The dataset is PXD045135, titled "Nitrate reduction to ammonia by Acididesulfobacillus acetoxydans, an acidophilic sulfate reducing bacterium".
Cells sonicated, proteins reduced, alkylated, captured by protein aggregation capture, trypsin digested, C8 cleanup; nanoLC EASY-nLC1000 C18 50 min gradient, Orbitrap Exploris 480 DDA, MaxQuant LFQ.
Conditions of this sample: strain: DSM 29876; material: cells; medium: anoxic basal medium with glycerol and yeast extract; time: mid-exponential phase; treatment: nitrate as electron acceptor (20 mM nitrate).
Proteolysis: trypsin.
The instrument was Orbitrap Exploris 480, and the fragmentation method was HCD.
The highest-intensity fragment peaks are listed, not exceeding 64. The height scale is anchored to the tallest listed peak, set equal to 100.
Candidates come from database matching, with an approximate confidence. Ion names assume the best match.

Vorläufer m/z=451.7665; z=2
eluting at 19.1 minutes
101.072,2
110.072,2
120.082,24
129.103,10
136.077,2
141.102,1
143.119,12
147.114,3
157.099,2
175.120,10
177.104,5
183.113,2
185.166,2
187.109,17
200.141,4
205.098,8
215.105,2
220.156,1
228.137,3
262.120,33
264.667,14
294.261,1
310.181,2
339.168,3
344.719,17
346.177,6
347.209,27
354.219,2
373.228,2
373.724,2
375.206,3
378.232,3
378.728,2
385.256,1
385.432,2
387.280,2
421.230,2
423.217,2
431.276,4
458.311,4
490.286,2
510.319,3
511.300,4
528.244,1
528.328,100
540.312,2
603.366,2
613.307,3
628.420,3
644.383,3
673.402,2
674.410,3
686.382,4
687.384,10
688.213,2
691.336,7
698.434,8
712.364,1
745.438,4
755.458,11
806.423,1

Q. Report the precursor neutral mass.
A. Result 901.518 Da; calc: (m/z − 1.00728) × 2.

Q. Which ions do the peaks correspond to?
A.
* 175.120 = y1
* 431.276 = y4
* 528.328 = y5
* 264.667 = y5^2
* 698.434 = y7
* 755.458 = y8
* 378.232 = y8^2
* 205.098 = b2
* 262.120 = b3
* 375.206 = b4
* 511.300 = y5-NH3
* 177.104 = a2
* 347.209 = a4
* 228.137 = int. GGI
* 354.219 = int. PAGK
* 120.082 = immonium F

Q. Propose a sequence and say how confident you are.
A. FGGIPAGKR - secure

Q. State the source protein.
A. CO-methylating acetyl-CoA synthase (DEACI_1304, A0A8S0WGF2), residues 226 to 234.

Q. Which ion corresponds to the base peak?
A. You are looking at y5 at m/z 528.328, which corresponds to the last 5 residues (PAGKR), charge 1+.